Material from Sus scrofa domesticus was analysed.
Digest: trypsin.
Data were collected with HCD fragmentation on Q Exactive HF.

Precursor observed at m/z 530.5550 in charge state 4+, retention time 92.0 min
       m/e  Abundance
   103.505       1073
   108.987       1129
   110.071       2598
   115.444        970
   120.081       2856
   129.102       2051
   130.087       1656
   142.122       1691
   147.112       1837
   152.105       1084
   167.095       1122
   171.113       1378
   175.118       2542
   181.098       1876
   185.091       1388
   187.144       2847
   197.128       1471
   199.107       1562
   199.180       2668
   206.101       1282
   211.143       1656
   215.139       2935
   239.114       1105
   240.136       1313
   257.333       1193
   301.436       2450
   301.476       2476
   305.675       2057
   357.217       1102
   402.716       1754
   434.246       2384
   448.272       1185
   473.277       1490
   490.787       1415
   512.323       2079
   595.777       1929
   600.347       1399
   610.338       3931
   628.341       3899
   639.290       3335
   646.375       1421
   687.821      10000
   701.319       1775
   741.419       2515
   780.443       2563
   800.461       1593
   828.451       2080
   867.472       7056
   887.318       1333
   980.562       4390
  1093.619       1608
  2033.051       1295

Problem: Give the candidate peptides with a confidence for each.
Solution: LREQTLSPTIISGLHNIAR
Assignment confidence: very high

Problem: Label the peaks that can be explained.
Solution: {"y8": 867.47, "y9": 980.56, "y5": 610.34, "b5": 628.34, "immonium H": 110.07, "y7": 780.44, "y1": 175.12, "b6": 741.42, "y8++": 434.25, "b7": 828.45, "y5++": 305.68, "a7": 800.46, "y4": 473.28, "y12++": 646.38, "y9++": 490.79, "a5": 600.35}

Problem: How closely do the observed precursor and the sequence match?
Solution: The deviation from the calculated m/z of 530.5550 is 0.0 ppm.

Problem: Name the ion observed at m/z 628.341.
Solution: At m/z 628.341 the ion is b5, which denotes the first 5 residues (LREQT), charge 1+.

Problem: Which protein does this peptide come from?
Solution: Protein transport protein Sec31A (SEC31A, A0A4X1TIM3), residues 1201 to 1219; number of other genes with the same peptide: 3.

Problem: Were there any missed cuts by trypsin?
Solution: Missed cleavage count: 1; located after R2.